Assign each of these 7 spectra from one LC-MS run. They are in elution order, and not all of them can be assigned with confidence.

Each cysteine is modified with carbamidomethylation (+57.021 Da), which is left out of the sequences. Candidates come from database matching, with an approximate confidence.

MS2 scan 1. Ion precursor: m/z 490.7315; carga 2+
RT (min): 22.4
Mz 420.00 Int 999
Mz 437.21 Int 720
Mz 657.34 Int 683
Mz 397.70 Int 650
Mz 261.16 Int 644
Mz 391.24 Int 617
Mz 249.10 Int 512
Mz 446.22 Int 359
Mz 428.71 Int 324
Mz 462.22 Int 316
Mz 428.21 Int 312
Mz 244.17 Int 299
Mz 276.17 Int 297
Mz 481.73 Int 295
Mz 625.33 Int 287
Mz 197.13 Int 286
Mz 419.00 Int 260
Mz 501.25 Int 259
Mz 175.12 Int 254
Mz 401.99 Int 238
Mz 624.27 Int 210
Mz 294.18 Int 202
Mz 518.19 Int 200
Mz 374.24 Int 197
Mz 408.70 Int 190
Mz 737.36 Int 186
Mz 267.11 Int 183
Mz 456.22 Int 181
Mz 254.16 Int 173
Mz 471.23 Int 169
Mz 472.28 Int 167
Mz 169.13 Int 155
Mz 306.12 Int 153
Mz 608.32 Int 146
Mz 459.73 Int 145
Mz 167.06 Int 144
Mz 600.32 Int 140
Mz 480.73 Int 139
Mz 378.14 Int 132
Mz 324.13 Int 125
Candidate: EGHGVYYR (prob. 99%)
PTMs: none; Calculated mass: 979.4512 Da; Error: -2.8 ppm; Cleavages seen: 5 of 7; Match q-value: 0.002; Taxon: Aquifex aeolicus
Interpreted peaks:
Mz 420.00 Int 999 = unknown
Mz 437.21 Int 720 = unknown
Mz 657.34 Int 683 = y5
Mz 397.70 Int 650 = y6^2
Mz 261.16 Int 644 = unknown
Mz 391.24 Int 617 = unknown
Mz 249.10 Int 512 = unknown
Mz 446.22 Int 359 = unknown
Mz 428.71 Int 324 = unknown
Mz 462.22 Int 316 = unknown
Mz 428.21 Int 312 = unknown
Mz 244.17 Int 299 = unknown
Mz 276.17 Int 297 = unknown
Mz 481.73 Int 295 = prec-H2O^2
Mz 625.33 Int 287 = unknown
Mz 197.13 Int 286 = unknown
Mz 419.00 Int 260 = unknown
Mz 501.25 Int 259 = y3
Mz 175.12 Int 254 = y1
Mz 401.99 Int 238 = unknown
Mz 624.27 Int 210 = unknown
Mz 294.18 Int 202 = unknown
Mz 518.19 Int 200 = unknown
Mz 374.24 Int 197 = unknown
Mz 408.70 Int 190 = unknown
Mz 737.36 Int 186 = unknown
Mz 267.11 Int 183 = unknown
Mz 456.22 Int 181 = unknown
Mz 254.16 Int 173 = unknown
Mz 471.23 Int 169 = unknown
Mz 472.28 Int 167 = unknown
Mz 169.13 Int 155 = unknown
Mz 306.12 Int 153 = b3-H2O
Mz 608.32 Int 146 = unknown
Mz 459.73 Int 145 = unknown
Mz 167.06 Int 144 = unknown
Mz 600.32 Int 140 = y4
Mz 480.73 Int 139 = unknown
Mz 378.14 Int 132 = unknown
Mz 324.13 Int 125 = b3

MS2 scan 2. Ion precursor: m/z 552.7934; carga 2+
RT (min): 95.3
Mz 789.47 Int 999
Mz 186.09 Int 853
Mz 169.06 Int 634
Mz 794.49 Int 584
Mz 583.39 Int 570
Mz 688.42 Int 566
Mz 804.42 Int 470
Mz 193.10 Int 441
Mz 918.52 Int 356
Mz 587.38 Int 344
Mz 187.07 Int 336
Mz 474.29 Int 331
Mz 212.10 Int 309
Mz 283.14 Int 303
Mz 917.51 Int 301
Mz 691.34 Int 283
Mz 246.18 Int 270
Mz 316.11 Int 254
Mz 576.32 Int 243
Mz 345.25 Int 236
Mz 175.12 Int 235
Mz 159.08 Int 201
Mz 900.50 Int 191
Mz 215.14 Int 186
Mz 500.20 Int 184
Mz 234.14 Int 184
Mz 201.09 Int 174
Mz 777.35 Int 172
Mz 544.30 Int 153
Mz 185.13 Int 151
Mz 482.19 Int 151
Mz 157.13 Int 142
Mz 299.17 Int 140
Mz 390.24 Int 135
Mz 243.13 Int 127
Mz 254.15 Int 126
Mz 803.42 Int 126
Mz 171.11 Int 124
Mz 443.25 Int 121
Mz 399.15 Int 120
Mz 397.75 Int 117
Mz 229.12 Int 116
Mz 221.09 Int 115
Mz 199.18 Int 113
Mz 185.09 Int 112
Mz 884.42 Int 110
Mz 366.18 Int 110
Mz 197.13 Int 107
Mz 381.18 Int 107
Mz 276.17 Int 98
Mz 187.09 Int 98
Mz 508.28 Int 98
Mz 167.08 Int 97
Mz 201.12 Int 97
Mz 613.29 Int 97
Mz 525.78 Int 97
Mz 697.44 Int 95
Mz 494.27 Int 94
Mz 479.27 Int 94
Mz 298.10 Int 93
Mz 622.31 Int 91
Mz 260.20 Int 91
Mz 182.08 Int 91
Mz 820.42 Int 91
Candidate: (+27.99)-SAETTLEVVK (prob. 85%); or something else (prob. 15%)
PTMs: formylation on the N-terminus; Calculated mass: 1103.5710 Da; Error: +1.1 ppm; Cleavages seen: 7 of 9; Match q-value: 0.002; Taxon: Aquifex aeolicus
Interpreted peaks:
Mz 789.47 Int 999 = y7
Mz 186.09 Int 853 = unknown
Mz 169.06 Int 634 = b2-H2O
Mz 794.49 Int 584 = unknown
Mz 583.39 Int 570 = unknown
Mz 688.42 Int 566 = y6
Mz 804.42 Int 470 = unknown
Mz 193.10 Int 441 = unknown
Mz 918.52 Int 356 = y8
Mz 587.38 Int 344 = y5
Mz 187.07 Int 336 = b2
Mz 474.29 Int 331 = y4
Mz 212.10 Int 309 = unknown
Mz 283.14 Int 303 = unknown
Mz 917.51 Int 301 = unknown
Mz 691.34 Int 283 = unknown
Mz 246.18 Int 270 = y2
Mz 316.11 Int 254 = b3
Mz 576.32 Int 243 = unknown
Mz 345.25 Int 236 = y3
Mz 175.12 Int 235 = unknown
Mz 159.08 Int 201 = a2
Mz 900.50 Int 191 = y8-H2O
Mz 215.14 Int 186 = unknown
Mz 500.20 Int 184 = b5-H2O
Mz 234.14 Int 184 = unknown
Mz 201.09 Int 174 = unknown
Mz 777.35 Int 172 = unknown
Mz 544.30 Int 153 = unknown
Mz 185.13 Int 151 = unknown
Mz 482.19 Int 151 = unknown
Mz 157.13 Int 142 = unknown
Mz 299.17 Int 140 = unknown
Mz 390.24 Int 135 = unknown
Mz 243.13 Int 127 = unknown
Mz 254.15 Int 126 = unknown
Mz 803.42 Int 126 = unknown
Mz 171.11 Int 124 = unknown
Mz 443.25 Int 121 = TLEV internal
Mz 399.15 Int 120 = b4-H2O
Mz 397.75 Int 117 = unknown
Mz 229.12 Int 116 = unknown
Mz 221.09 Int 115 = unknown
Mz 199.18 Int 113 = unknown
Mz 185.09 Int 112 = unknown
Mz 884.42 Int 110 = unknown
Mz 366.18 Int 110 = unknown
Mz 197.13 Int 107 = unknown
Mz 381.18 Int 107 = unknown
Mz 276.17 Int 98 = unknown
Mz 187.09 Int 98 = unknown
Mz 508.28 Int 98 = unknown
Mz 167.08 Int 97 = unknown
Mz 201.12 Int 97 = unknown
Mz 613.29 Int 97 = b6-H2O
Mz 525.78 Int 97 = unknown
Mz 697.44 Int 95 = unknown
Mz 494.27 Int 94 = unknown
Mz 479.27 Int 94 = unknown
Mz 298.10 Int 93 = b3-H2O
Mz 622.31 Int 91 = unknown
Mz 260.20 Int 91 = unknown
Mz 182.08 Int 91 = unknown
Mz 820.42 Int 91 = unknown

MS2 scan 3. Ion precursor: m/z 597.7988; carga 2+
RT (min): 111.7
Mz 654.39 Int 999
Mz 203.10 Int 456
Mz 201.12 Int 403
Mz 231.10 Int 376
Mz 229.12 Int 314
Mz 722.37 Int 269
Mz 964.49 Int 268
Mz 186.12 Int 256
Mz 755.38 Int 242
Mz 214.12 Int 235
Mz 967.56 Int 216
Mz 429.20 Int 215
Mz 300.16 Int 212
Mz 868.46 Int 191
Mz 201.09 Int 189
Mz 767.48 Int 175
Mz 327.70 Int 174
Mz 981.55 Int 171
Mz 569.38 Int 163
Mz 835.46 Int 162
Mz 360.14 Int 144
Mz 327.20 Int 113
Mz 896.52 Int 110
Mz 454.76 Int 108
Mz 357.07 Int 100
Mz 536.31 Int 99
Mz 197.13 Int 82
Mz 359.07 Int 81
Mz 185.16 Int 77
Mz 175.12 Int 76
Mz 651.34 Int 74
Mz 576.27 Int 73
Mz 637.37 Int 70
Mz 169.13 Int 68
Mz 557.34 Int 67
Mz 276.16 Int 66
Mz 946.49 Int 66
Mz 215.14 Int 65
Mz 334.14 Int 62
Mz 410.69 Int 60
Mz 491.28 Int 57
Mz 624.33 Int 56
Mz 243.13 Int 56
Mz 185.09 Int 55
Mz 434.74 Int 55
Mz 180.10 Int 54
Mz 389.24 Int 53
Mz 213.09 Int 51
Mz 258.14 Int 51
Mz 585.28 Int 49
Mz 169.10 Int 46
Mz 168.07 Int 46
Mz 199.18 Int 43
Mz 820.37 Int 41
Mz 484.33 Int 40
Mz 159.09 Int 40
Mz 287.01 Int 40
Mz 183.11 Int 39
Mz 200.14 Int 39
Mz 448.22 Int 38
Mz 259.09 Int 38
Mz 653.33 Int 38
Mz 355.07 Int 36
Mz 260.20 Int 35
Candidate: TEEIADFLEK (prob. 99%)
PTMs: none; Calculated mass: 1193.5816 Da; Error: +1.2 ppm; Cleavages seen: 7 of 9; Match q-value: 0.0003; Taxon: Aquifex aeolicus
Interpreted peaks:
Mz 654.39 Int 999 = unknown
Mz 203.10 Int 456 = a2
Mz 201.12 Int 403 = unknown
Mz 231.10 Int 376 = b2
Mz 229.12 Int 314 = unknown
Mz 722.37 Int 269 = y6
Mz 964.49 Int 268 = y8
Mz 186.12 Int 256 = unknown
Mz 755.38 Int 242 = unknown
Mz 214.12 Int 235 = unknown
Mz 967.56 Int 216 = unknown
Mz 429.20 Int 215 = EIAD internal
Mz 300.16 Int 212 = IAD internal
Mz 868.46 Int 191 = unknown
Mz 201.09 Int 189 = unknown
Mz 767.48 Int 175 = unknown
Mz 327.70 Int 174 = unknown
Mz 981.55 Int 171 = unknown
Mz 569.38 Int 163 = unknown
Mz 835.46 Int 162 = y7
Mz 360.14 Int 144 = b3
Mz 327.20 Int 113 = unknown
Mz 896.52 Int 110 = unknown
Mz 454.76 Int 108 = unknown
Mz 357.07 Int 100 = unknown
Mz 536.31 Int 99 = y4
Mz 197.13 Int 82 = unknown
Mz 359.07 Int 81 = unknown
Mz 185.16 Int 77 = unknown
Mz 175.12 Int 76 = unknown
Mz 651.34 Int 74 = y5
Mz 576.27 Int 73 = unknown
Mz 637.37 Int 70 = unknown
Mz 169.13 Int 68 = unknown
Mz 557.34 Int 67 = unknown
Mz 276.16 Int 66 = y2
Mz 946.49 Int 66 = y8-H2O
Mz 215.14 Int 65 = unknown
Mz 334.14 Int 62 = ADF internal
Mz 410.69 Int 60 = unknown
Mz 491.28 Int 57 = unknown
Mz 624.33 Int 56 = unknown
Mz 243.13 Int 56 = unknown
Mz 185.09 Int 55 = unknown
Mz 434.74 Int 55 = unknown
Mz 180.10 Int 54 = unknown
Mz 389.24 Int 53 = y3
Mz 213.09 Int 51 = b2-H2O
Mz 258.14 Int 51 = y2-H2O
Mz 585.28 Int 49 = unknown
Mz 169.10 Int 46 = unknown
Mz 168.07 Int 46 = unknown
Mz 199.18 Int 43 = unknown
Mz 820.37 Int 41 = unknown
Mz 484.33 Int 40 = unknown
Mz 159.09 Int 40 = unknown
Mz 287.01 Int 40 = unknown
Mz 183.11 Int 39 = unknown
Mz 200.14 Int 39 = unknown
Mz 448.22 Int 38 = unknown
Mz 259.09 Int 38 = unknown
Mz 653.33 Int 38 = unknown
Mz 355.07 Int 36 = unknown
Mz 260.20 Int 35 = unknown

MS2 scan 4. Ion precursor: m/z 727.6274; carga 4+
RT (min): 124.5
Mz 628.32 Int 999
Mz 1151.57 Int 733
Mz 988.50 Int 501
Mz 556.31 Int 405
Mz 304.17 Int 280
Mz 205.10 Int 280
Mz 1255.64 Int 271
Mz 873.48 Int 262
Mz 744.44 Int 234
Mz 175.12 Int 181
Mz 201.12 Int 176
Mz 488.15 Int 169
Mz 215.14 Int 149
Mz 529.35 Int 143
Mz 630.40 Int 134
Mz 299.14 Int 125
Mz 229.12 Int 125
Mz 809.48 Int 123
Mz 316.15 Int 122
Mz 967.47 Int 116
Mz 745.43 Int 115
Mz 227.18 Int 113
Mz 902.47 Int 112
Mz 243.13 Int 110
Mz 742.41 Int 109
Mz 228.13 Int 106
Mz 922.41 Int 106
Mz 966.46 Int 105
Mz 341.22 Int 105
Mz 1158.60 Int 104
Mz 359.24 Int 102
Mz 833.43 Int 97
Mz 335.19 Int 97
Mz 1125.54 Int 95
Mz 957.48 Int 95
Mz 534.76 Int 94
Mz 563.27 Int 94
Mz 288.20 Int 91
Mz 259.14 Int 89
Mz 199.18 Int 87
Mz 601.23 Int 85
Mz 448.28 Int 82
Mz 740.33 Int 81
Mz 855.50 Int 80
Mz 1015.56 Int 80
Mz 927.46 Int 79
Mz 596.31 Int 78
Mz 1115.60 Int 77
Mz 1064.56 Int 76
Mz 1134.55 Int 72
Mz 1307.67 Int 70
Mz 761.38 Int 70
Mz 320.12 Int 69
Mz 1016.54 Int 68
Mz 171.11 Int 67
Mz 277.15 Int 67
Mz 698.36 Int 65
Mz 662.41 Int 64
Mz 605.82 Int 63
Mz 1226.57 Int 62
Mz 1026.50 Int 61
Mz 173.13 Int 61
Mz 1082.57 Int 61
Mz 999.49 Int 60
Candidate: VGEHAM(+15.99)VGGLTGVSLDIPPYTVASGQHAK (prob. 80%); or something else (prob. 20%)
Interpreted peaks:
Mz 628.32 Int 999 = y12^2
Mz 1151.57 Int 733 = unknown
Mz 988.50 Int 501 = unknown
Mz 556.31 Int 405 = unknown
Mz 304.17 Int 280 = unknown
Mz 205.10 Int 280 = unknown
Mz 1255.64 Int 271 = y12
Mz 873.48 Int 262 = unknown
Mz 744.44 Int 234 = unknown
Mz 175.12 Int 181 = unknown
Mz 201.12 Int 176 = y2-NH3
Mz 488.15 Int 169 = unknown
Mz 215.14 Int 149 = unknown
Mz 529.35 Int 143 = unknown
Mz 630.40 Int 134 = unknown
Mz 299.14 Int 125 = unknown
Mz 229.12 Int 125 = unknown
Mz 809.48 Int 123 = unknown
Mz 316.15 Int 122 = SLD internal
Mz 967.47 Int 116 = b10
Mz 745.43 Int 115 = unknown
Mz 227.18 Int 113 = unknown
Mz 902.47 Int 112 = unknown
Mz 243.13 Int 110 = unknown
Mz 742.41 Int 109 = unknown
Mz 228.13 Int 106 = GGL internal
Mz 922.41 Int 106 = unknown
Mz 966.46 Int 105 = unknown
Mz 341.22 Int 105 = unknown
Mz 1158.60 Int 104 = y11
Mz 359.24 Int 102 = unknown
Mz 833.43 Int 97 = y16-H2O^2
Mz 335.19 Int 97 = unknown
Mz 1125.54 Int 95 = b12
Mz 957.48 Int 95 = unknown
Mz 534.76 Int 94 = b11^2
Mz 563.27 Int 94 = b12^2
Mz 288.20 Int 91 = unknown
Mz 259.14 Int 89 = unknown
Mz 199.18 Int 87 = unknown
Mz 601.23 Int 85 = unknown
Mz 448.28 Int 82 = unknown
Mz 740.33 Int 81 = b7
Mz 855.50 Int 80 = unknown
Mz 1015.56 Int 80 = unknown
Mz 927.46 Int 79 = unknown
Mz 596.31 Int 78 = unknown
Mz 1115.60 Int 77 = unknown
Mz 1064.56 Int 76 = unknown
Mz 1134.55 Int 72 = unknown
Mz 1307.67 Int 70 = unknown
Mz 761.38 Int 70 = b16-H2O^2
Mz 320.12 Int 69 = unknown
Mz 1016.54 Int 68 = unknown
Mz 171.11 Int 67 = unknown
Mz 277.15 Int 67 = unknown
Mz 698.36 Int 65 = y7
Mz 662.41 Int 64 = unknown
Mz 605.82 Int 63 = unknown
Mz 1226.57 Int 62 = unknown
Mz 1026.50 Int 61 = unknown
Mz 173.13 Int 61 = unknown
Mz 1082.57 Int 61 = unknown
Mz 999.49 Int 60 = unknown

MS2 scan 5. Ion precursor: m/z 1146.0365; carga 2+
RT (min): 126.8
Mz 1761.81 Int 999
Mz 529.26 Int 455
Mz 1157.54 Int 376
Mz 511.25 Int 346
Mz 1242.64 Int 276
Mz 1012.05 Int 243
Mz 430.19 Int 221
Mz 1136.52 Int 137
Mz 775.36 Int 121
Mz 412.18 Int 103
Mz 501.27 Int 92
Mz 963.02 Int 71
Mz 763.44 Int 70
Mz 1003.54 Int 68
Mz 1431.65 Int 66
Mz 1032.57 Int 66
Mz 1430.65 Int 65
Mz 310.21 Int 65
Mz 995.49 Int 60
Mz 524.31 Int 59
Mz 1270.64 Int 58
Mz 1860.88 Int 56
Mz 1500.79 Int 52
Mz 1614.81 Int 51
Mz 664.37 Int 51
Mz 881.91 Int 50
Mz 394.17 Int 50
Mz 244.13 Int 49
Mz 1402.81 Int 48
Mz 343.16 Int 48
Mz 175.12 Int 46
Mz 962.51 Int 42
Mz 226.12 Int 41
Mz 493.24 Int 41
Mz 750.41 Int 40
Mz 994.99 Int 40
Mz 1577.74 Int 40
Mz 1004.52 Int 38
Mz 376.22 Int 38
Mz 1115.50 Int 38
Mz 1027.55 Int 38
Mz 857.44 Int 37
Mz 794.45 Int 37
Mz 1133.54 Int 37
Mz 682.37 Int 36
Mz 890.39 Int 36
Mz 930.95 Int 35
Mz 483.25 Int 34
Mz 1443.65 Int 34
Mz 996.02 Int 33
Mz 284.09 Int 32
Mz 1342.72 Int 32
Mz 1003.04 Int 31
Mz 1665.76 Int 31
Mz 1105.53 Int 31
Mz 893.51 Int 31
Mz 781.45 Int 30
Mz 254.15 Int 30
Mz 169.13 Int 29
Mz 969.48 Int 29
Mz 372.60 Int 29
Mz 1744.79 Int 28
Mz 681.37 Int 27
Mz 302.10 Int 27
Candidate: EGDKVPSFCLPGIDEEVNER with an M+1 precursor (prob. 99%)
PTMs: only the fixed ones; Calculated mass: 2289.0583 Da; Cleavages seen: 10 of 19; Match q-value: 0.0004; Taxon: Aquifex aeolicus
Interpreted peaks:
Mz 1761.81 Int 999 = y15
Mz 529.26 Int 455 = b5
Mz 1157.54 Int 376 = y10
Mz 511.25 Int 346 = b5-H2O
Mz 1242.64 Int 276 = unknown
Mz 1012.05 Int 243 = unknown
Mz 430.19 Int 221 = b4
Mz 1136.52 Int 137 = prec-H2O^2
Mz 775.36 Int 121 = y6
Mz 412.18 Int 103 = b4-H2O
Mz 501.27 Int 92 = a5
Mz 963.02 Int 71 = unknown
Mz 763.44 Int 70 = unknown
Mz 1003.54 Int 68 = unknown
Mz 1431.65 Int 66 = y12 M+1
Mz 1032.57 Int 66 = unknown
Mz 1430.65 Int 65 = y12
Mz 310.21 Int 65 = unknown
Mz 995.49 Int 60 = y17^2 M+1
Mz 524.31 Int 59 = unknown
Mz 1270.64 Int 58 = y11
Mz 1860.88 Int 56 = y16
Mz 1500.79 Int 52 = unknown
Mz 1614.81 Int 51 = unknown
Mz 664.37 Int 51 = unknown
Mz 881.91 Int 50 = unknown
Mz 394.17 Int 50 = unknown
Mz 244.13 Int 49 = DK internal
Mz 1402.81 Int 48 = unknown
Mz 343.16 Int 48 = EVN internal
Mz 175.12 Int 46 = y1
Mz 962.51 Int 42 = unknown
Mz 226.12 Int 41 = unknown
Mz 493.24 Int 41 = unknown
Mz 750.41 Int 40 = unknown
Mz 994.99 Int 40 = y17^2
Mz 1577.74 Int 40 = y13
Mz 1004.52 Int 38 = unknown
Mz 376.22 Int 38 = unknown
Mz 1115.50 Int 38 = b10-H2O
Mz 1027.55 Int 38 = unknown
Mz 857.44 Int 37 = unknown
Mz 794.45 Int 37 = unknown
Mz 1133.54 Int 37 = b10
Mz 682.37 Int 36 = unknown
Mz 890.39 Int 36 = y7
Mz 930.95 Int 35 = y16^2
Mz 483.25 Int 34 = unknown
Mz 1443.65 Int 34 = unknown
Mz 996.02 Int 33 = unknown
Mz 284.09 Int 32 = b3-H2O
Mz 1342.72 Int 32 = unknown
Mz 1003.04 Int 31 = unknown
Mz 1665.76 Int 31 = unknown
Mz 1105.53 Int 31 = unknown
Mz 893.51 Int 31 = unknown
Mz 781.45 Int 30 = unknown
Mz 254.15 Int 30 = unknown
Mz 169.13 Int 29 = unknown
Mz 969.48 Int 29 = unknown
Mz 372.60 Int 29 = unknown
Mz 1744.79 Int 28 = y15-NH3
Mz 681.37 Int 27 = unknown
Mz 302.10 Int 27 = b3

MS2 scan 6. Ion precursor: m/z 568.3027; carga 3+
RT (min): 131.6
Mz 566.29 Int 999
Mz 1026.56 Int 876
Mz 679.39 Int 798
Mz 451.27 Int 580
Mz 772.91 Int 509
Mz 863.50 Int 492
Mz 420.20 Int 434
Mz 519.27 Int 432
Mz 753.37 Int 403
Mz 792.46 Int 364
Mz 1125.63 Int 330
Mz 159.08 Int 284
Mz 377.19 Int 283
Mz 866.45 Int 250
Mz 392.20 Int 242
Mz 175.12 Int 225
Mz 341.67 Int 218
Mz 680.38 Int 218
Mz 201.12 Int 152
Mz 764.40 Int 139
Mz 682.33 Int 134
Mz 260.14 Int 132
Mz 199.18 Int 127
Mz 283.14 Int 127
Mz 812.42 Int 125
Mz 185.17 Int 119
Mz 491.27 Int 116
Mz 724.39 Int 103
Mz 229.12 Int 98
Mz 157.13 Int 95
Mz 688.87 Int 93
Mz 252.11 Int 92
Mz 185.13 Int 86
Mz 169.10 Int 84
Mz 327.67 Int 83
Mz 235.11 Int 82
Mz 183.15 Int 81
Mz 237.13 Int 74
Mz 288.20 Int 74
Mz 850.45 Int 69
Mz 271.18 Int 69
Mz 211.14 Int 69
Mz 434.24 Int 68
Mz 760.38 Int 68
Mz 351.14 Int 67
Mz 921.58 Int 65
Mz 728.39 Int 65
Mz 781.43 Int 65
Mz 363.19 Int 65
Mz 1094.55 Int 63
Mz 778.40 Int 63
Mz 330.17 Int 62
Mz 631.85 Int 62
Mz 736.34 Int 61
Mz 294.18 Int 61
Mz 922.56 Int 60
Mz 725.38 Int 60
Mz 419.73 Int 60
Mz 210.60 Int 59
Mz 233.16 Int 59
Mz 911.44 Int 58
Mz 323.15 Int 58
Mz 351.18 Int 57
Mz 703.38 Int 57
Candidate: GTPANHVYALLDYLR (prob. 99%)
PTMs: none; Calculated mass: 1701.8839 Da; Error: +1.4 ppm; Cleavages seen: 12 of 14; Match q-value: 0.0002; Taxon: Aquifex aeolicus
Interpreted peaks:
Mz 566.29 Int 999 = y4
Mz 1026.56 Int 876 = y8
Mz 679.39 Int 798 = unknown
Mz 451.27 Int 580 = y3
Mz 772.91 Int 509 = y13^2
Mz 863.50 Int 492 = y7
Mz 420.20 Int 434 = PANH internal
Mz 519.27 Int 432 = PANHV internal
Mz 753.37 Int 403 = unknown
Mz 792.46 Int 364 = y6
Mz 1125.63 Int 330 = y9
Mz 159.08 Int 284 = b2
Mz 377.19 Int 283 = unknown
Mz 866.45 Int 250 = unknown
Mz 392.20 Int 242 = unknown
Mz 175.12 Int 225 = y1
Mz 341.67 Int 218 = unknown
Mz 680.38 Int 218 = unknown
Mz 201.12 Int 152 = LD-CO internal
Mz 764.40 Int 139 = y13-NH3^2
Mz 682.33 Int 134 = PANHVY internal
Mz 260.14 Int 132 = unknown
Mz 199.18 Int 127 = unknown
Mz 283.14 Int 127 = PAN internal
Mz 812.42 Int 125 = unknown
Mz 185.17 Int 119 = unknown
Mz 491.27 Int 116 = unknown
Mz 724.39 Int 103 = y12^2
Mz 229.12 Int 98 = LD internal
Mz 157.13 Int 95 = AL-CO internal
Mz 688.87 Int 93 = y11^2
Mz 252.11 Int 92 = NH internal
Mz 185.13 Int 86 = AL internal
Mz 169.10 Int 84 = PA internal
Mz 327.67 Int 83 = unknown
Mz 235.11 Int 82 = YA internal
Mz 183.15 Int 81 = unknown
Mz 237.13 Int 74 = HV internal
Mz 288.20 Int 74 = y2
Mz 850.45 Int 69 = unknown
Mz 271.18 Int 69 = y2-NH3
Mz 211.14 Int 69 = unknown
Mz 434.24 Int 68 = y3-NH3
Mz 760.38 Int 68 = unknown
Mz 351.14 Int 67 = unknown
Mz 921.58 Int 65 = unknown
Mz 728.39 Int 65 = unknown
Mz 781.43 Int 65 = unknown
Mz 363.19 Int 65 = unknown
Mz 1094.55 Int 63 = unknown
Mz 778.40 Int 63 = unknown
Mz 330.17 Int 62 = b7-H2O^2
Mz 631.85 Int 62 = y10^2
Mz 736.34 Int 61 = unknown
Mz 294.18 Int 61 = unknown
Mz 922.56 Int 60 = unknown
Mz 725.38 Int 60 = unknown
Mz 419.73 Int 60 = unknown
Mz 210.60 Int 59 = unknown
Mz 233.16 Int 59 = unknown
Mz 911.44 Int 58 = b9
Mz 323.15 Int 58 = ANH internal
Mz 351.18 Int 57 = NHV internal
Mz 703.38 Int 57 = unknown

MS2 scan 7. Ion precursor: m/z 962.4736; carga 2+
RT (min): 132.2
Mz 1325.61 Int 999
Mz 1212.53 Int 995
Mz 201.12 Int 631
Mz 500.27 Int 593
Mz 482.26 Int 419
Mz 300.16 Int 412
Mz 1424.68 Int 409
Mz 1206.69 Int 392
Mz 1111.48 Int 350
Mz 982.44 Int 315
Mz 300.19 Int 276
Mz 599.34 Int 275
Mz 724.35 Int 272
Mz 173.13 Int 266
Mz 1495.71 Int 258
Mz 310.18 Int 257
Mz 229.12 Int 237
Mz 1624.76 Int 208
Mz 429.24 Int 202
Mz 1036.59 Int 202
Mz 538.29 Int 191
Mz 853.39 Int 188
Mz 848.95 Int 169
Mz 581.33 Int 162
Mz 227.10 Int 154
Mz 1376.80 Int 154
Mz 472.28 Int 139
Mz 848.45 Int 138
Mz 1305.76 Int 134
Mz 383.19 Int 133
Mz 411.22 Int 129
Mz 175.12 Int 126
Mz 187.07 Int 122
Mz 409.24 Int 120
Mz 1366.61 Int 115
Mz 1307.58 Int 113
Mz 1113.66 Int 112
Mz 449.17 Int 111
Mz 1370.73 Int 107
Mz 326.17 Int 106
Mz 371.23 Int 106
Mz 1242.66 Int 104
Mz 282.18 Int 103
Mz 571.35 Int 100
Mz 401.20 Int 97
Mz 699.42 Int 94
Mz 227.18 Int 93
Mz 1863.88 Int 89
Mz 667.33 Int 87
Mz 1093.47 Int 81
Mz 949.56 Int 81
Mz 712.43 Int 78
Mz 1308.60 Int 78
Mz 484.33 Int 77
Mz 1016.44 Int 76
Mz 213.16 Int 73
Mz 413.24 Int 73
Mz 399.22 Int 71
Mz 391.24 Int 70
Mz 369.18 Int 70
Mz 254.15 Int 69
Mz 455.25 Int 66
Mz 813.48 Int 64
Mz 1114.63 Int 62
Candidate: SLVEAVLTEEEGEEVYK (prob. 99%)
PTMs: none; Calculated mass: 1922.9361 Da; Error: -1.8 ppm; Cleavages seen: 14 of 16; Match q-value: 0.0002; Taxon: Aquifex aeolicus
Interpreted peaks:
Mz 1325.61 Int 999 = y11
Mz 1212.53 Int 995 = y10
Mz 201.12 Int 631 = b2
Mz 500.27 Int 593 = b5
Mz 482.26 Int 419 = b5-H2O
Mz 300.16 Int 412 = VEA internal
Mz 1424.68 Int 409 = y12
Mz 1206.69 Int 392 = unknown
Mz 1111.48 Int 350 = y9
Mz 982.44 Int 315 = y8
Mz 300.19 Int 276 = b3
Mz 599.34 Int 275 = b6
Mz 724.35 Int 272 = y6
Mz 173.13 Int 266 = a2
Mz 1495.71 Int 258 = y13
Mz 310.18 Int 257 = y2
Mz 229.12 Int 237 = VE internal
Mz 1624.76 Int 208 = y14
Mz 429.24 Int 202 = b4
Mz 1036.59 Int 202 = unknown
Mz 538.29 Int 191 = y4
Mz 853.39 Int 188 = y7
Mz 848.95 Int 169 = unknown
Mz 581.33 Int 162 = b6-H2O
Mz 227.10 Int 154 = unknown
Mz 1376.80 Int 154 = unknown
Mz 472.28 Int 139 = a5
Mz 848.45 Int 138 = unknown
Mz 1305.76 Int 134 = unknown
Mz 383.19 Int 133 = unknown
Mz 411.22 Int 129 = b4-H2O
Mz 175.12 Int 126 = unknown
Mz 187.07 Int 122 = EG internal
Mz 409.24 Int 120 = y3
Mz 1366.61 Int 115 = unknown
Mz 1307.58 Int 113 = unknown
Mz 1113.66 Int 112 = unknown
Mz 449.17 Int 111 = unknown
Mz 1370.73 Int 107 = unknown
Mz 326.17 Int 106 = unknown
Mz 371.23 Int 106 = unknown
Mz 1242.66 Int 104 = unknown
Mz 282.18 Int 103 = b3-H2O
Mz 571.35 Int 100 = a6
Mz 401.20 Int 97 = unknown
Mz 699.42 Int 94 = unknown
Mz 227.18 Int 93 = unknown
Mz 1863.88 Int 89 = unknown
Mz 667.33 Int 87 = y5
Mz 1093.47 Int 81 = y9-H2O
Mz 949.56 Int 81 = unknown
Mz 712.43 Int 78 = b7
Mz 1308.60 Int 78 = unknown
Mz 484.33 Int 77 = unknown
Mz 1016.44 Int 76 = unknown
Mz 213.16 Int 73 = LV internal
Mz 413.24 Int 73 = LVEA internal
Mz 399.22 Int 71 = VEAV internal
Mz 391.24 Int 70 = y3-H2O
Mz 369.18 Int 70 = unknown
Mz 254.15 Int 69 = unknown
Mz 455.25 Int 66 = unknown
Mz 813.48 Int 64 = unknown
Mz 1114.63 Int 62 = unknown

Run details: organism=Aquifex aeolicus. Shotgun proteomic profiling of the chemolithoautotrophic hyperthermophile Aquifex aeolicus grown on hydrogen, thiosulfate and CO2, to check which carbon fixation enzymes (reverse TCA cycle, putative Wood-Ljungdahl-like pathway) are produced. These two runs are duplicate total-protein extracts prepared with the S-Trap method; there is no experimental contrast. Experimental condition: strain: VF5; material: cells; medium: SME mineral medium with thiosulfate under H2/CO2; time: late exponential phase; extract: total protein extract (5% SDS), S-Trap digestion. Enzymatic digestion was performed using trypsin. The measurements used Q Exactive as the mass spectrometer and HCD for fragmentation.